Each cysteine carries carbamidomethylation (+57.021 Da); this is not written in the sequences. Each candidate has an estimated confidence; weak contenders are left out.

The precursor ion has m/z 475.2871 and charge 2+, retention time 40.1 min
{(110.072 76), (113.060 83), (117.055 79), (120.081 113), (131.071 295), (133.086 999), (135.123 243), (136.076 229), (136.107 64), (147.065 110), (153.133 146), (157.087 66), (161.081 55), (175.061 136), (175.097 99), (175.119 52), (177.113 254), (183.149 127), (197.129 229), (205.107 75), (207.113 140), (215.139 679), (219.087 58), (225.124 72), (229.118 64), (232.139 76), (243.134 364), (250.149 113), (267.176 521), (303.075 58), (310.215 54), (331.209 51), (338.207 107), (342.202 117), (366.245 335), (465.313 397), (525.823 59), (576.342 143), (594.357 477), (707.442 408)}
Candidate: ELLEVVNK(+6.02)
Assignment confidence: very high, 99%
Theoretical neutral mass: 948.5587 Da | Explained intensity: 54% | Bonds covered: 6 of 7 | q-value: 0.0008 | Protein's organism: Mus musculus | Measured neutral mass: 948.560 Da | Stretches of unproven order: E1-L2
Fragment matches:
135.123  y1-H2O
136.107  y1-NH3
153.133  y1
215.139  a2
225.124  b2-H2O
229.118  int EV
243.134  b2
250.149  y2-NH3
267.176  y2
338.207  b3-H2O
342.202  int LEV
366.245  y3
465.313  y4
576.342  y5-H2O
594.357  y5
707.442  y6

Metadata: Taxon: Mus musculus. Digestion: trypsin. Which instrument and fragmentation? Orbitrap Exploris 480 and HCD.